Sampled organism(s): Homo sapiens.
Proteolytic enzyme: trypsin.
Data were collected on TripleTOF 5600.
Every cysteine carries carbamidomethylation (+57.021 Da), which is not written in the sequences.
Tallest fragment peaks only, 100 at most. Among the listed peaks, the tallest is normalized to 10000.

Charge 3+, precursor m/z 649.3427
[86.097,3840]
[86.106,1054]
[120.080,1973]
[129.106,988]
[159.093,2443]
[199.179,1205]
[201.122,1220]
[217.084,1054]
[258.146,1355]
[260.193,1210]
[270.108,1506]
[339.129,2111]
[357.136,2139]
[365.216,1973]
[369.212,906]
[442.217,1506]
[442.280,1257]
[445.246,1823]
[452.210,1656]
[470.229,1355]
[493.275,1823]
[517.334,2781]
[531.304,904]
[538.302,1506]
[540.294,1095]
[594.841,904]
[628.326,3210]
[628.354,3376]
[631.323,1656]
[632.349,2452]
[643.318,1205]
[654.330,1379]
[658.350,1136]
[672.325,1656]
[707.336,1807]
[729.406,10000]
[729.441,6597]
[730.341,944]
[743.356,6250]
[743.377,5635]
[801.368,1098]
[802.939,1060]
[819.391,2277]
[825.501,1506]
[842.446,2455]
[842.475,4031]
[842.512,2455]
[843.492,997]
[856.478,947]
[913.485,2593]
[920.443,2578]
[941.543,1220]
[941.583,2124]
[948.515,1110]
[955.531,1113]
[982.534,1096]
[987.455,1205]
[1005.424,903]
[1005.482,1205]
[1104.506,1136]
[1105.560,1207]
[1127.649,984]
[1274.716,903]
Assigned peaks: y2 +LK = 260.193, y5 +GSI = 517.334, y6 +D = 632.349, y7 +P = 729.406, y7(2+) = 365.216, y8 +L = 842.512, y9 +V = 941.583, y10 +W = 1127.649, y11 +F = 1274.716, b7 = 672.325, b8 +F = 819.391, b9 +W = 1005.482, b3-H2O = 270.108, b4-H2O = 357.136, b8-H2O = 801.368, b9-H2O = 987.455, internal-GSI = 258.146, internal-PSIF = 445.246, internal-PDGSI = 470.229, internal-PSIFW = 631.323, Imm-L/I = 86.097, Imm-F = 120.080, Imm-W = 159.093
Proposed peptides:
1. ASESPSIFWVLPDGSILK (high, 90%)
PTMs: none
Precursor mass error: -6.9 ppm
Explained intensity: 40%
Cleavages seen: 8 of 17
Observed mass: 1945.006 Da
Stretches of unproven order: A1-I7, G14-I16, L17-K18